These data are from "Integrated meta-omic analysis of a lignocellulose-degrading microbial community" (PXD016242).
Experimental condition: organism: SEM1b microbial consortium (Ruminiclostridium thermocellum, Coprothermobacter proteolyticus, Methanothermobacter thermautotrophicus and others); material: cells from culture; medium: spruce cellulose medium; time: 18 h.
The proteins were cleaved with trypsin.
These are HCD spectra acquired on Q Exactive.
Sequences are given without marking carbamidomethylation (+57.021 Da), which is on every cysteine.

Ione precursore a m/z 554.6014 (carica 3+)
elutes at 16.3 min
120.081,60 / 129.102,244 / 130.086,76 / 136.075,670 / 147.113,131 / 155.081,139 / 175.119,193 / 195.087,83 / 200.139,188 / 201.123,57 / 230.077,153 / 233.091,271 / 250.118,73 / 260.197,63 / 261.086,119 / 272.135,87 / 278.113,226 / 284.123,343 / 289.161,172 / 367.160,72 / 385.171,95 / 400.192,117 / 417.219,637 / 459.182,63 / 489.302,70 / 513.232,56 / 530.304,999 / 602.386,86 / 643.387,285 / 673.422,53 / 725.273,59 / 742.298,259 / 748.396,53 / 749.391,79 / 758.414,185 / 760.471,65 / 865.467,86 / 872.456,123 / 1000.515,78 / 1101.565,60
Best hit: YNPGETGANDLLQNR, probability 99%
Mods: none
Chemical formula: C69H108N22O26
Theoretical neutral mass: 1660.7805 Da
Precursor error: +1.1 ppm
Intensity explained: 69%
Bond coverage: 10 of 14
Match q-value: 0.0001
Precursor neutral mass: 1660.782 Da
Assignments:
530.304	y4
136.075	immonium Y
417.219	y3
284.123	internal PGE
643.387	y5
278.113	b2
175.119	y1
758.414	y6
289.161	y2
230.077	internal ND
155.081	internal PG
872.456	y7
261.086	b2-NH3
400.192	y3-NH3
385.171	internal PGET
272.135	y2-NH3
1000.515	y9
250.118	a2
1101.565	y10
513.232	internal PGETGA